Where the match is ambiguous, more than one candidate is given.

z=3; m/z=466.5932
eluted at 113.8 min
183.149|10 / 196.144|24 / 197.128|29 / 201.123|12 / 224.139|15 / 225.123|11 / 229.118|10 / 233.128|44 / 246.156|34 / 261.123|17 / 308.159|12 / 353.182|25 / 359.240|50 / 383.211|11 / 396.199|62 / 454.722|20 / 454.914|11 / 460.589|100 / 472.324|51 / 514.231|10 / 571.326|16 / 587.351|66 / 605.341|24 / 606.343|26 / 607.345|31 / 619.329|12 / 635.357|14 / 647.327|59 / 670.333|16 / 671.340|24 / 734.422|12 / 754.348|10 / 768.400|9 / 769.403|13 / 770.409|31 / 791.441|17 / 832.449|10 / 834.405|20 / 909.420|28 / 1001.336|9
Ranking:
* QQRPPGFDLLAR, probability 0.99
Calculated monoisotopic mass: 1396.7575 Da
Backbone bonds with an ion: 8 of 11
Observed mass: 1396.758 Da
Peak labels: {"y2": 246.156, "y3": 359.240, "y4": 472.324, "y5": 587.351, "y6": 734.422, "y7": 791.441, "y10^2+": 571.326, "y11^2+": 635.357, "b3-NH3": 396.199, "b6-NH3": 647.327, "b8-NH3": 909.420, "b8-H2O^2+": 454.722, "parent-H2O^3+": 460.589, "int(DL-CO)": 201.123, "int(DL)": 229.118, "int(PPGFD)": 514.231}

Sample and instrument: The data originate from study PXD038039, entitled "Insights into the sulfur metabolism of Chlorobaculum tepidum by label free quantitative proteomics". The biological material was derived from Chlorobaculum tepidum TLS. Sample details: material: whole cell lysate; time: 40 hours post incubation. Digestion: trypsin. Fragmentation: HCD.